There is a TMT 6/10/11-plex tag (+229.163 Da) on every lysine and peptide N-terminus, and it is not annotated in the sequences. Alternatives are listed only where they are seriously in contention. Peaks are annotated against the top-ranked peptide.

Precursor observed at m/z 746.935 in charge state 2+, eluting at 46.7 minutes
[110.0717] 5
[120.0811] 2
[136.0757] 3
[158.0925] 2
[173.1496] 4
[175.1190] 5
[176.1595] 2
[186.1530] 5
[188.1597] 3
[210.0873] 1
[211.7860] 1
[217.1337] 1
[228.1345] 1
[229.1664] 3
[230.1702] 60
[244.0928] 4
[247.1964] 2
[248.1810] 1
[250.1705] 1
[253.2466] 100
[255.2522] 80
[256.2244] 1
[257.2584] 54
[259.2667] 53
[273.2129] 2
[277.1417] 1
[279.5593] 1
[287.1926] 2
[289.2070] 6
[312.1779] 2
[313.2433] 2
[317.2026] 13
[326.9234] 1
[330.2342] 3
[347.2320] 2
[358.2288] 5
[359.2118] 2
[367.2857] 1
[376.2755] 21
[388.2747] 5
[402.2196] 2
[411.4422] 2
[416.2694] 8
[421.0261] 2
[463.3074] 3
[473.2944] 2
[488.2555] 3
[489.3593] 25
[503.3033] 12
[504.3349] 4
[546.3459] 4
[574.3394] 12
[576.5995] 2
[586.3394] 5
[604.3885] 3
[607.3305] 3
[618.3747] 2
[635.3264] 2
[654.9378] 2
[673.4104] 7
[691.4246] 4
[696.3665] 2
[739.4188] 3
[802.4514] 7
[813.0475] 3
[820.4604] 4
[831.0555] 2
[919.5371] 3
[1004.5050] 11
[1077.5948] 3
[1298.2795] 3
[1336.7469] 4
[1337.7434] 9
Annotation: y1 +K at 376.2755, y2 +L at 489.3593, y3 +D at 604.3885, y4 +S at 691.4246, y5 +E at 820.4604, y6 +V at 919.5371, y8 +SA at 1077.5948, b1 +S at 317.2026, b2 +V at 416.2694, b3 +S at 503.3033, b4 +A at 574.3394, b5 +V at 673.4104, b6 +E at 802.4514, b8 +SD at 1004.5050, y5-17(2+) at 402.2196, a1 at 289.2070, a2 at 388.2747, a4 at 546.3459, tag ion at 230.1702
Peptide candidates:
- SVSAVESDLK: near certain, 99%
Formula: C59[13C]8H115N13[15N]2O22 | Calculated mass: 1491.8550 Da | Matched intensity: 33% | Bond coverage: 9 of 9 | Protein: tRNA-binding domain-containing protein (KIW84_052162, A0A9D4WPD3) | Location: 160-169 | Taxon: Pisum sativum | Order not fixed by the main ion series: none

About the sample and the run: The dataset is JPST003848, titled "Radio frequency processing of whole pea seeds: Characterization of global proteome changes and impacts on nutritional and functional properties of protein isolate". The sample originates from Lathyrus oleraceus subsp. oleraceus. Experimental condition: material: seed protein isolate. Digestion was done with trypsin. The measurements were made on Q Exactive.